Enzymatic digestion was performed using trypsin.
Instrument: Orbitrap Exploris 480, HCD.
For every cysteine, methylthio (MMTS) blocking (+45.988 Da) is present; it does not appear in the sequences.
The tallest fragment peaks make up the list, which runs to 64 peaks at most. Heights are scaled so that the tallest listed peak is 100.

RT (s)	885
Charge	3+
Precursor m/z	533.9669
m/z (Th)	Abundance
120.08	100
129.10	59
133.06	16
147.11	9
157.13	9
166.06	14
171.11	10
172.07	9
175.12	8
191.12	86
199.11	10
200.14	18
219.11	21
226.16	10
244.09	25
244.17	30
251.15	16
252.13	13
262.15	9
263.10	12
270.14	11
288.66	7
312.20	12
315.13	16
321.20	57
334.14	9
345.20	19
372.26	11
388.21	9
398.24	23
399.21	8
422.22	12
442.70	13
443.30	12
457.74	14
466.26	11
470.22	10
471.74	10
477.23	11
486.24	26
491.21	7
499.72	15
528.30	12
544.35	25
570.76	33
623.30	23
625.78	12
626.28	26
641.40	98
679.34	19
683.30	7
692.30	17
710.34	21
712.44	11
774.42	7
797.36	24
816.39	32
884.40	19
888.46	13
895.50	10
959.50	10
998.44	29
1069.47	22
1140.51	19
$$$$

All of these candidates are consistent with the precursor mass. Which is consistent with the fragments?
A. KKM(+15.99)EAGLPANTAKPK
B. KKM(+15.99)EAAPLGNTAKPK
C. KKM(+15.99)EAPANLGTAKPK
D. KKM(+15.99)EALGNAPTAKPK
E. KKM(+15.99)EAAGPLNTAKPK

It's D: KKM(+15.99)EALGNAPTAKPK. b and y ions with a match: 7 for A, 6 for B, 6 for C, 12 for D and 6 for E.

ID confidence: 99%
Peaks accounted for: 129.10 is b2²⁺ | 147.11 is y1 | 226.16 is y2-H2O | 244.17 is y2 | 252.13 is int(APT-H2O) | 270.14 is int(APT) | 312.20 is y6-H2O²⁺ | 321.20 is y6²⁺ | 372.26 is y3 | 398.24 is int(PTAK) | 443.30 is y4 | 471.74 is b9-NH3²⁺ | 528.30 is precursor-NH3³⁺ | 544.35 is y5 | 641.40 is y6 | 712.44 is y7 | 774.42 is b7 | 888.46 is b8 | 895.50 is b9-CH4SO | 959.50 is b9